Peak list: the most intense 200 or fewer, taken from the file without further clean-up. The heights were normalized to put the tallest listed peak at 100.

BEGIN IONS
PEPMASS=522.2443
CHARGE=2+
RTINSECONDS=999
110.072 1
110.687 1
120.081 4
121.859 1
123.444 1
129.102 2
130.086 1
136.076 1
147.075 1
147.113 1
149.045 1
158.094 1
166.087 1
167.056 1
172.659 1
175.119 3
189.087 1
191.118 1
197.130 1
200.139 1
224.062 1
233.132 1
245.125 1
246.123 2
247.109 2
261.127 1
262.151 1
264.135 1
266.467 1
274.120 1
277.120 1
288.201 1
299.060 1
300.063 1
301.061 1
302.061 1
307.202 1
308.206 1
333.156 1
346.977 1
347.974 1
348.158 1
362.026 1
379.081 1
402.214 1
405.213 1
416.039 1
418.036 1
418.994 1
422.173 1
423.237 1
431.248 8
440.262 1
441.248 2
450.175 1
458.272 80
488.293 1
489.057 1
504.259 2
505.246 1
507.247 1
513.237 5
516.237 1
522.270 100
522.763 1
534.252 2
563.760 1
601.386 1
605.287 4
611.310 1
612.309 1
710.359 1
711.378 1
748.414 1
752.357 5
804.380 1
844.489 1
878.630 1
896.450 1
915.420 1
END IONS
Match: QYFAETER
Certainty: 99%
Elemental formula: C46H66N12O16; Theoretical neutral mass: 1042.4720 Da; Error: +2.0 ppm; Intensity explained: 12%; Backbone bonds with an ion: 6 of 7; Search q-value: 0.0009; Precursor neutral mass: 1042.474 Da; Stretches of unproven order: T6-E7
Peak assignments:
| m/z | ion |
|---|---|
| 120.08 | Imm-F |
| 136.08 | Imm-Y |
| 158.09 | y1-NH3 |
| 175.12 | y1 |
| 264.14 | a2 |
| 274.12 | b2-H2O |
| 348.16 | internal FAE |
| 405.21 | y3 |
| 422.17 | b3-NH3 |
| 513.24 | parent-H2O++ |
| 516.24 | y4-H2O |
| 534.25 | y4 |
| 605.29 | y5 |
| 752.36 | y6 |
| 915.42 | y7 |

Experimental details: Species sampled: Homo sapiens. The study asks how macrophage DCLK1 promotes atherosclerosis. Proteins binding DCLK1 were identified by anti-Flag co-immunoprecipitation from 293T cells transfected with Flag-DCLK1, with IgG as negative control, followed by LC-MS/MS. The sample: strain: HEK293T; material: cell lysate immunoprecipitate; genotype: Flag-DCLK1 overexpression; extract: co-immunoprecipitation. The digesting enzyme was trypsin. Mass spectrometer Q Exactive Plus, fragmentation HCD.